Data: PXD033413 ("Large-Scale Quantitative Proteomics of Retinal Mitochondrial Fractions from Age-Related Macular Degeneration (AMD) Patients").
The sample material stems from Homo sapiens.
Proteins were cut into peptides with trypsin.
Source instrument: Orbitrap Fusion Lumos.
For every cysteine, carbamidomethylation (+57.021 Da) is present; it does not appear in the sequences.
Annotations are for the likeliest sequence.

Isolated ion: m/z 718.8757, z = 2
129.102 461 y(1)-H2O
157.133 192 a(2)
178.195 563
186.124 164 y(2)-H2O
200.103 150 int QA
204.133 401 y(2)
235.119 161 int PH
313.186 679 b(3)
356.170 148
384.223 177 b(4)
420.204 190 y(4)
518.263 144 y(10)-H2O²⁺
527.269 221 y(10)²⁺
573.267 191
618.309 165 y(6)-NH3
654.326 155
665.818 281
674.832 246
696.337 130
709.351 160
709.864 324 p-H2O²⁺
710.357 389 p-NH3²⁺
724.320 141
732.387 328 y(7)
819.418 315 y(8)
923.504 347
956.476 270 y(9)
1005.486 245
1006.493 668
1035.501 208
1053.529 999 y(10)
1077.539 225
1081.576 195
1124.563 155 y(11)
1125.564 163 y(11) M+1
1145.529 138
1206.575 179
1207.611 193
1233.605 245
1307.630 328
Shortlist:
#1 ALQAPHSPSKTDGK [99%]
Monoisotopic mass: 1435.7419 Da; Explained intensity: 55%; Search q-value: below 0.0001; Protein match: Pre-B-cell leukemia transcription factor-interacting protein 1 (PBXIP1, Q96AQ6); Protein positions: 37-50; Organism: Homo sapiens